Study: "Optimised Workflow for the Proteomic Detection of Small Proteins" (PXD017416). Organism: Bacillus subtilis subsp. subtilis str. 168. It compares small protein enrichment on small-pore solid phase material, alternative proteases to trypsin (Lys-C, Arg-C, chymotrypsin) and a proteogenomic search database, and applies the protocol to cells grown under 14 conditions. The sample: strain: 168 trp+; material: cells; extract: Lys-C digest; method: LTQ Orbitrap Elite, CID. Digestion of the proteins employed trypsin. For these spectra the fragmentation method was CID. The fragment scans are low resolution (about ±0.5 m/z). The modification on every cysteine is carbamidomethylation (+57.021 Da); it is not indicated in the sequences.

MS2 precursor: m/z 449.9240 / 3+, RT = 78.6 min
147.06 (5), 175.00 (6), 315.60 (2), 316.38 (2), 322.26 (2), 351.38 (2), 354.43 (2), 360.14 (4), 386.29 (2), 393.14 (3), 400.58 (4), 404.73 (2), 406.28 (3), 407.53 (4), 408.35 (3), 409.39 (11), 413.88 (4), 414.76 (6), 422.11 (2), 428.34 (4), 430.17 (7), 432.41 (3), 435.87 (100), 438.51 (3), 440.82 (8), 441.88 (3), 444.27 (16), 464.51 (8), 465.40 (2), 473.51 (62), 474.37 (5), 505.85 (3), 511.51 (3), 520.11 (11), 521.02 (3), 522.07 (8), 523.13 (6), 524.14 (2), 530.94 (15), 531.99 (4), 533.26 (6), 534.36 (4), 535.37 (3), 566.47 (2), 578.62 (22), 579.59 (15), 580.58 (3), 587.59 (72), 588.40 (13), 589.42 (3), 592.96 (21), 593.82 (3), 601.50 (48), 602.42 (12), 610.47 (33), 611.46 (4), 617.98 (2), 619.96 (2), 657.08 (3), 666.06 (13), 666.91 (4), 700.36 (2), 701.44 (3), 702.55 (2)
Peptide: (+43.01)-MLDLRRPIYK - 90%
Mods: carbamylation on the N-terminus; Chemical formula: C60H102N18O15S; Monoisotopic mass: 1346.7493 Da; Error: +0.7 ppm; Bond coverage: 4 of 9; Protein match: S-adenosylmethionine synthase (metK, P54419); Position in protein: 358-367; Protein's organism: Bacillus subtilis; Neutral mass: 1346.750 Da; Order not fixed by the main ion series: L4-Y9
Peak identities: y7^2 at 473.51 | y8^2 at 530.94 | y9^2 at 587.59 | b1 at 175.00 | b9^2 at 601.50 | y4 or b8^2 at 520.11 | y9-H2O^2 or y9-NH3^2 at 578.62 | p-H2O^3 at 444.27